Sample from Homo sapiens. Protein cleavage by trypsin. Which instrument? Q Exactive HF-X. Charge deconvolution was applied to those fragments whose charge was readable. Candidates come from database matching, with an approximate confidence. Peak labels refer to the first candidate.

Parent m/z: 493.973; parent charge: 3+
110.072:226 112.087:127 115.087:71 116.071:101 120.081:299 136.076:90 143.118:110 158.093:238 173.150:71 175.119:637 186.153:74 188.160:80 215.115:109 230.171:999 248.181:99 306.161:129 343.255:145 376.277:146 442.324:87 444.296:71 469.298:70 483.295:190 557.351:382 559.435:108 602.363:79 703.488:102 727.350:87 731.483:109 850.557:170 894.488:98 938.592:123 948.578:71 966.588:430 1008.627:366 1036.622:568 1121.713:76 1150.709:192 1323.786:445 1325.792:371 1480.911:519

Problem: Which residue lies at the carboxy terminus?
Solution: Residue: arginine (R).

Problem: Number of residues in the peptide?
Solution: Length: 10 residues.

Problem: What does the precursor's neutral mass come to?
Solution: Taking the proton mass 1.00728 off the m/z and then multiplying by 3 gives 1478.897 Da.

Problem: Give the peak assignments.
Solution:
| m/z | ion |
|---|---|
| 112.087 | imm(R-NH3) |
| 120.081 | imm(F) |
| 158.093 | y1-NH3 |
| 175.119 | y1 |
| 215.115 | y2-NH3 |
| 230.171 | intact tag |
| 444.296 | y4 |
| 483.295 | b5^2 |
| 559.435 | a1 |
| 602.363 | y6 |
| 703.488 | a3 |
| 731.483 | b3 |
| 1008.627 | a6 |
| 1036.622 | b6 |

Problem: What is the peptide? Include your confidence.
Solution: (+229.16)-K(+229.16)GSFSALVGR
Confidence: 99%
Competing matches: none close

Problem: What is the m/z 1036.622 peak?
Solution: m/z 1036.622 is due to b6, that is, the first 6 residues (KGSFSA), charge 1+.

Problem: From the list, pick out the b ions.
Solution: b3, b5 and b6.